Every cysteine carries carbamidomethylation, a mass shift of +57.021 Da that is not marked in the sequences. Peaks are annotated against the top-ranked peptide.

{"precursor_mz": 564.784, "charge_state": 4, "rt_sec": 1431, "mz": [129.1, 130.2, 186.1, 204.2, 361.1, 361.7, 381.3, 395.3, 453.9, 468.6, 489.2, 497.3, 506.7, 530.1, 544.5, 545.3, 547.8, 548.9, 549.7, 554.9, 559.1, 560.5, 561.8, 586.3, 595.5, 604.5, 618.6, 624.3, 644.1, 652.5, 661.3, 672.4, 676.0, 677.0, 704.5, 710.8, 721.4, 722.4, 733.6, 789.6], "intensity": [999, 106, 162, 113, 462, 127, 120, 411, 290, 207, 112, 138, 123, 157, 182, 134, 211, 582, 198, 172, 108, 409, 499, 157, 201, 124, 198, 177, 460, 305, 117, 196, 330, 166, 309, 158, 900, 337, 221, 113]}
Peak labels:
129.1,a1 or y1-18
186.1,y2-18
204.2,y2
395.3,b7(2+)
453.9,y9(2+)
497.3,b9(2+)
554.9,y16(3+)
560.5,precursor-18(4+)
561.8,b10(2+)
595.5,b5
618.6,b11(2+)
624.3,y6
652.5,b6
661.3,y13(2+)
676.0,b12(2+)
704.5,b13(2+)
721.4,y7
722.4,y7 isotope
789.6,b7
Candidate peptides:
- RPVIEGHM(ox)GELN(deam)GKPSTMTGK 95%
Modified residues: oxidation on M8 and deamidation on N12; Formula: C94H158N28O32S2; Monoisotopic mass: 2255.1038 Da; Matched intensity: 59%; Bonds covered: 12 of 20; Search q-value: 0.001; Measured neutral mass: 2255.107 Da; Stretches of unproven order: R1-E5, S16-T19, G20-K21

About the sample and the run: This one is from Methylorubrum extorquens PA1. Conditions of this sample: strain: PA1; material: bacterial cells; setting: in planta (Arabidopsis thaliana phyllosphere). Peptides were generated by digestion with trypsin. Instrument used: Orbitrap Fusion. Fragmentation used: HCD. Fragment m/z values are accurate only to about 0.5.